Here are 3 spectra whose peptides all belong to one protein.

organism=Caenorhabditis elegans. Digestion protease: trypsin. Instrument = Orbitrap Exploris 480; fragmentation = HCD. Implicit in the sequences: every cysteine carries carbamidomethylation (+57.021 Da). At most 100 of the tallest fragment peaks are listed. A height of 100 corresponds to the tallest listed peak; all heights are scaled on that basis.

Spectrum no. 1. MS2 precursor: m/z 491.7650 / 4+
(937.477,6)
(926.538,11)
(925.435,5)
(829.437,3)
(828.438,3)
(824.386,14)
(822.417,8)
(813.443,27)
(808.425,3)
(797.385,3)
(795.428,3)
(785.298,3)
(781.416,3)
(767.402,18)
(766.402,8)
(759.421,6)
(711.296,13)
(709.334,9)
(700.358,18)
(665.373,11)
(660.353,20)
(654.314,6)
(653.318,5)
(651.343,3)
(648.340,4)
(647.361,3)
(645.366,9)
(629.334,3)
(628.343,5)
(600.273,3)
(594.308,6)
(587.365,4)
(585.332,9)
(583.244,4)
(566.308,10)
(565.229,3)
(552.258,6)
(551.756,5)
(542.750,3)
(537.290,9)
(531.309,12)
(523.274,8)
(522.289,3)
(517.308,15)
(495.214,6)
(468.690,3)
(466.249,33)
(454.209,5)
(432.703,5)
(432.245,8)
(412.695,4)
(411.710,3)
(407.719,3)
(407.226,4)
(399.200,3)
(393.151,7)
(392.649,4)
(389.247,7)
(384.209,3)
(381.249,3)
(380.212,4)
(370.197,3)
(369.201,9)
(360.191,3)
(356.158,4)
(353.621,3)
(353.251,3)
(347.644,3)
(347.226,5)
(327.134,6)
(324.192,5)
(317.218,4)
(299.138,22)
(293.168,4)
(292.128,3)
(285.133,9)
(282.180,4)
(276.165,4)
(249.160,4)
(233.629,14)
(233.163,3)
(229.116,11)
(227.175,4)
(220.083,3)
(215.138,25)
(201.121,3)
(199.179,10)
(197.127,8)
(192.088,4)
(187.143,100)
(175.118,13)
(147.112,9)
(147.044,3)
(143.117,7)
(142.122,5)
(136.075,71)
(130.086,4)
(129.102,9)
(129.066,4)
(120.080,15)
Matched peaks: y(1) +K (147.112), y(3) +SL (347.226), y(5) +TH (585.332), y(5)^2 (293.168), y(6) +D (700.358), y(7) +L (813.443), y(7)^2 (407.226), y(14)^2 (781.416), b(2) +TI (215.138), b(8) (797.385), b(9) +Q (925.435), y(1)-18 (129.102), y(1)-17 (130.086), y(7)-18 (795.428), b(2)-18 (197.127), b(9)-18^2 (454.209), a(2) (187.143)
Suggested sequence: TISTHGAEQLLLDTHSLK - high

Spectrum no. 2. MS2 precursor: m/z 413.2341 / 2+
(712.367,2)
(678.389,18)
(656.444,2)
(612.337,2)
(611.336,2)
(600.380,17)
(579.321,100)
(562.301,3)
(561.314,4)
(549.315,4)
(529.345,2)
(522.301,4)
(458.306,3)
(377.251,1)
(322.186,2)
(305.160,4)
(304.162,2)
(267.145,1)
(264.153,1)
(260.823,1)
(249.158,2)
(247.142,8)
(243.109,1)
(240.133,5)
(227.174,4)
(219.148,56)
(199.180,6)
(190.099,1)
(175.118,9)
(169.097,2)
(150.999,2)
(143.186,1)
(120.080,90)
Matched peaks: y(1) +R (175.118), y(2) +F (322.186), y(4) +SL (522.301), y(5) +G (579.321), y(6) +V (678.389), b(2) +FV (247.142), b(3) +G (304.162), y(2)-17 (305.160), y(5)-18 (561.314), a(2) (219.148), immonium F (120.080)
Suggested sequence: FVGSLFR - high

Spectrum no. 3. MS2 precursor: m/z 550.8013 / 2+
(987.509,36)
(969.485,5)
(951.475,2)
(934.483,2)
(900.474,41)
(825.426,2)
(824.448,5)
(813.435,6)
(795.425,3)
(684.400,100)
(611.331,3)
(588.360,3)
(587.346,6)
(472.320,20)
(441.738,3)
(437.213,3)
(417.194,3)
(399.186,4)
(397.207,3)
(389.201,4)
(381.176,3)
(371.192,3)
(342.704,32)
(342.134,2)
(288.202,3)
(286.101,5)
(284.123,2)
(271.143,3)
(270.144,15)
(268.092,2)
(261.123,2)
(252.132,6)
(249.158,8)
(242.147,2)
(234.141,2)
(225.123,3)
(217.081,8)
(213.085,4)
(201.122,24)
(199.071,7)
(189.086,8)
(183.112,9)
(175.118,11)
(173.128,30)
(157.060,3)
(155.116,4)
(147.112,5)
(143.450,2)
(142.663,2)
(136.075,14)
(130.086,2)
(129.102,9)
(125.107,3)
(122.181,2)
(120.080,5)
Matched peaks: y(1) +R (175.118), y(2) +I (288.202), y(4) +AL (472.320), y(5) +D (587.346), y(6) +P (684.400), y(6)^2 (342.704), y(7) +E (813.435), y(8) +S (900.474), y(9) +S (987.509), b(2) +LS (201.122), b(4) +SE (417.194), y(7)-18 (795.425), y(8)-18^2 (441.738), y(9)-18 (969.485), b(2)-18 (183.112), b(3)-18 (270.144), b(4)-18 (399.186), a(2) (173.128), a(4) (389.201), int(SE-28) (189.086), int(SE-18) (199.071), int(PD) (213.085), int(SE) (217.081), int(PDA) (284.123), int(PDAL) (397.207)
Suggested sequence: LSSEPDALIR - high

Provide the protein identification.
Vacuolar protein sorting-associated protein 53 homolog (vps-53, P34561).

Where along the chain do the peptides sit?
LSSEPDALIR (427-436), FVGSLFR (613-619), TISTHGAEQLLLDTHSLK (622-639).

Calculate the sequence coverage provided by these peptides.
35 of 798 amino acid residues (4%).